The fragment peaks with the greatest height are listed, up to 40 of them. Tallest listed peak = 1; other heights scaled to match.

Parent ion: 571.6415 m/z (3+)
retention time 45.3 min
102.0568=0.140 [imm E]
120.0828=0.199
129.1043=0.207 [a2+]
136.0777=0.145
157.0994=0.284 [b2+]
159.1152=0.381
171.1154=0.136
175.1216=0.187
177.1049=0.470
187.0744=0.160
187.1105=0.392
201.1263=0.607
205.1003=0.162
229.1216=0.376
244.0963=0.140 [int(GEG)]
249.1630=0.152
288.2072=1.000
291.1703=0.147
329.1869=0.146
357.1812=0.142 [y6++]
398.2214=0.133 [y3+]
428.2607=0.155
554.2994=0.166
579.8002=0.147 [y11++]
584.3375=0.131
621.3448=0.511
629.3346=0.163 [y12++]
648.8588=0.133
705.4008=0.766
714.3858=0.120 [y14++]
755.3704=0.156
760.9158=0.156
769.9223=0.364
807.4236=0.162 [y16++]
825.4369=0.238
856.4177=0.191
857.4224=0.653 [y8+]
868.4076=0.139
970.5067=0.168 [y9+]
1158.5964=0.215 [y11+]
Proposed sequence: VGEGIVSTIGSSVEHNK, 0.99
Molecular formula: C72H121N21O27; Error: +16.7 ppm; Share of listed intensity explained: 26%; Bonds covered: 9 of 16; Protein match: Flotillin-like protein FloA (yqfA, A0A1D2LVS8); Residues: 179-195; Residues whose order the peaks leave open: G4-I5, S7-T8, G10-S11, S12-E14, H15-K17

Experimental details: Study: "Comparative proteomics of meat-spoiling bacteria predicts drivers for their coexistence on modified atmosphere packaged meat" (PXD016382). Digestion of the proteins employed trypsin. Note that the data were acquired on Q Exactive HF-X with HCD fragmentation.